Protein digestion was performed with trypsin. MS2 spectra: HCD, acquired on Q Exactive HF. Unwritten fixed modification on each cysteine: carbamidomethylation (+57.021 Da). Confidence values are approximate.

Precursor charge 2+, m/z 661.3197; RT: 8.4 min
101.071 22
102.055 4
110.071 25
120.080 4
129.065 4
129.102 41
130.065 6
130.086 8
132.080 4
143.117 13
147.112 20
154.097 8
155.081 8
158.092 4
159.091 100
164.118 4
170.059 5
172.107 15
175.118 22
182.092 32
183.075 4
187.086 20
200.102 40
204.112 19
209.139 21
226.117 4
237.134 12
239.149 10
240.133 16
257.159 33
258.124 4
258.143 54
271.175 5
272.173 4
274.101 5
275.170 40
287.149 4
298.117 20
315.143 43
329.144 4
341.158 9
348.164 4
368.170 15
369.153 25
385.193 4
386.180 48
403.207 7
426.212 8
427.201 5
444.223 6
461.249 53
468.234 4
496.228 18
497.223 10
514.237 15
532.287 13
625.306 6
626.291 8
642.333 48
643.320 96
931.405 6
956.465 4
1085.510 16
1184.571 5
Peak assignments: 175.118 y1, 272.173 y2, 956.465 y8, 1085.510 y9, 1184.571 y10, 237.134 b2, 158.092 y1-NH3, 348.164 b3-H2O, 209.139 a2, 101.071 Q immonium, 102.055 E immonium, 110.071 H immonium, 120.080 F immonium
Sequence: HVETNQGHFPR, fairly high, 90%
Elemental formula: C57H84N20O17; Theoretical neutral mass: 1320.6323 Da; Backbone bonds with an ion: 5 of 10